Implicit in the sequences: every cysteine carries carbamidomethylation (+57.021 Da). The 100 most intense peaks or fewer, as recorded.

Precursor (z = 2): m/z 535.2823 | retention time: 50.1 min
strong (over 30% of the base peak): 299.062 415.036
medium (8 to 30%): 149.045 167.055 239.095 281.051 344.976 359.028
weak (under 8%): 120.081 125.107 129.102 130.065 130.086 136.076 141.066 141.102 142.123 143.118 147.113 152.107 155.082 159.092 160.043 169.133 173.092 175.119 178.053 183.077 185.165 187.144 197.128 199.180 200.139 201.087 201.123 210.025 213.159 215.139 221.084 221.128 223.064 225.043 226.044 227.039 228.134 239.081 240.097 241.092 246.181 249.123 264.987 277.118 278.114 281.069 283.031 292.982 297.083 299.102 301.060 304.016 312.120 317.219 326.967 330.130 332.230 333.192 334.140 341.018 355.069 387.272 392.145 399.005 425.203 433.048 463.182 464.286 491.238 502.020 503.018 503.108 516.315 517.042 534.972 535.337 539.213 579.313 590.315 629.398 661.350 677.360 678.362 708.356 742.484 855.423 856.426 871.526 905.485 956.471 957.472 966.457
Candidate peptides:
* LTFEDFAVK | 90%
Molecular formula: C51H76N10O15
Precursor error: +0.8 ppm
Matched intensity: 8%
Bond coverage: 8 of 8
Source protein: Ovochymase-1 (OVCH1, Q7RTY7)
Location: 460-468
Peaks accounted for: y1 147.113; y2 246.181; y3 317.219; y4 464.286; y5 579.313; y6 708.356; y7 855.423; y8 956.471; b2 215.139; y1-H2O 129.102; y1-NH3 130.086; b2-H2O 197.128; a2 187.144; F immonium 120.081; y7 M+1 856.426; y8 M+1 957.472

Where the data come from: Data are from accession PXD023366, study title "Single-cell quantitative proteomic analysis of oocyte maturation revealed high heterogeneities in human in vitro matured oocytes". Species of origin: Homo sapiens. Sample details: material: oocyte (single cell); time: metaphase II; treatment: in vivo maturation. Enzyme used for proteolysis: trypsin. Spectra were recorded on Q Exactive HF using HCD fragmentation.